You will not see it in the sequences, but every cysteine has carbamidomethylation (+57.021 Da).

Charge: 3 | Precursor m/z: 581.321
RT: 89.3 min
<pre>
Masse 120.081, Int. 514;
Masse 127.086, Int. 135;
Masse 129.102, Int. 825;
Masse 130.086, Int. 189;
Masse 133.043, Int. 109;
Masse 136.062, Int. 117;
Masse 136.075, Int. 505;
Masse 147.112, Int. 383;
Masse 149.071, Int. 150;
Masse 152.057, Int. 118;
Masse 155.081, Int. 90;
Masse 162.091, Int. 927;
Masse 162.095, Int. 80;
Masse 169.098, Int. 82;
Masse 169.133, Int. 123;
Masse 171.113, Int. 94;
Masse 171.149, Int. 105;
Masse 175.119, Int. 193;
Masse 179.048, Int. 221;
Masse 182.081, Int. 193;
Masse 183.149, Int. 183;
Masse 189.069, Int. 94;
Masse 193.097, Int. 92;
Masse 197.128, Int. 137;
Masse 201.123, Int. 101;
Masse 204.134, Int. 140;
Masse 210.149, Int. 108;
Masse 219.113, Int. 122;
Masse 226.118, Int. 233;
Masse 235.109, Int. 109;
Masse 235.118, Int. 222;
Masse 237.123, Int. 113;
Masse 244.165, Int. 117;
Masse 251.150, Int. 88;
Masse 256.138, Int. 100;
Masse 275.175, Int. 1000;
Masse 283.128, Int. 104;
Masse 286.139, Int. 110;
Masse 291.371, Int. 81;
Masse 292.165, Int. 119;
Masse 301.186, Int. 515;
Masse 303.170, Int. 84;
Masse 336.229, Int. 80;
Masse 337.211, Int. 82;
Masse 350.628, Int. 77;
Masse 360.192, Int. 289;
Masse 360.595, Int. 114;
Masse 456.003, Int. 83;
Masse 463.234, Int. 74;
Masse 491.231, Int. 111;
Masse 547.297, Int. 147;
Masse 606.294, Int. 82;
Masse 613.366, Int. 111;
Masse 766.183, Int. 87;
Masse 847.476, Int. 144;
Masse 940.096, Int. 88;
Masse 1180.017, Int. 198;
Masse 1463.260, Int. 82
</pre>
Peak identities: a2 = 275.18, y1-18 = 129.10, y3 = 301.19, imm. Y = 136.08, y1 = 147.11, b3 = 360.19, y1-17 = 130.09, int PHALQ = 547.30, y8 = 847.48, y2 = 204.13, y6 = 613.37, b4 = 491.23, b2 = 303.17, a4 = 463.23
Best hit: [+26.0157]-LYGMIYKPHALQPGK, 90%
Mods: an acetaldehyde adduct on the N-terminus | Matched intensity: 41% | Protein: Dipeptidyl peptidase 9 (DPP9, Q86TI2) | Measured neutral mass: 1740.941 Da | Residues the ladder does not order: L1-Y2, I5-K7, P8-H9, A10-Q12

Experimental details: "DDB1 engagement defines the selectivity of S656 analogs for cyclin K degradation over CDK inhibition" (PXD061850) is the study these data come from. In terms of species, the sample is from Homo sapiens. The study characterises S656, a molecular glue degrader that drives CRL4-dependent degradation of cyclin K, found in a phenotypic screen of primary acute myeloid leukemia specimens. Whole-proteome mass spectrometry compared OCI-AML5 cells treated for 5 hours with 8 µM S656 or DMSO vehicle in biological triplicate. Sample conditions: strain: OCI-AML5; material: cells. Protease for the digest: trypsin. Instrument: Q Exactive HF; fragmentation: HCD.